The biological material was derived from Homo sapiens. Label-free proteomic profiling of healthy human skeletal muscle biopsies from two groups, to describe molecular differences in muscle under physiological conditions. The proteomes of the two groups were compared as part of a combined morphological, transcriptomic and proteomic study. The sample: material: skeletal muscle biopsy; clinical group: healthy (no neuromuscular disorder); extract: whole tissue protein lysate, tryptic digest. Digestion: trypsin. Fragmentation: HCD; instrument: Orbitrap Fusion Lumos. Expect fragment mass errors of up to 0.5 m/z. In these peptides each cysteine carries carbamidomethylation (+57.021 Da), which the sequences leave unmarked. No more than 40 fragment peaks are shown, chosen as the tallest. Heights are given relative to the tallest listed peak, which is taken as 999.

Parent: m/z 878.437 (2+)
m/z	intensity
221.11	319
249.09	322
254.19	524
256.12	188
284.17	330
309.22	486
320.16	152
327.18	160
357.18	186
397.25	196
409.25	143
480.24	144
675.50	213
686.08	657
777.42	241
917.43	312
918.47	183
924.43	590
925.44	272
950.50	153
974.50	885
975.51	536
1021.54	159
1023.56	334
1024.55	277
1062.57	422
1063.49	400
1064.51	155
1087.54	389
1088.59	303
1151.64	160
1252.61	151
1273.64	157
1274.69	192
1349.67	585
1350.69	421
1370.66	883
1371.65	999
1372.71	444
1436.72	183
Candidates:
1) VGPMPWLGPQTDESIK via the M+1 peak (0.40)
2) VGPMPWLGPQ[Deamidated]TDESIK (0.35)
Neutral mass: 1754.859 Da (M+1 peak)
Assigned peaks (first sequence): 254.19 is b3; 357.18 is a4; 686.08 is y12 2+; 917.43 is y8; 918.47 is y8 iso1; 974.50 is y9; 975.51 is y9 iso1; 1087.54 is y10; 1088.59 is y10 iso1; 1273.64 is y11; 1370.66 is y12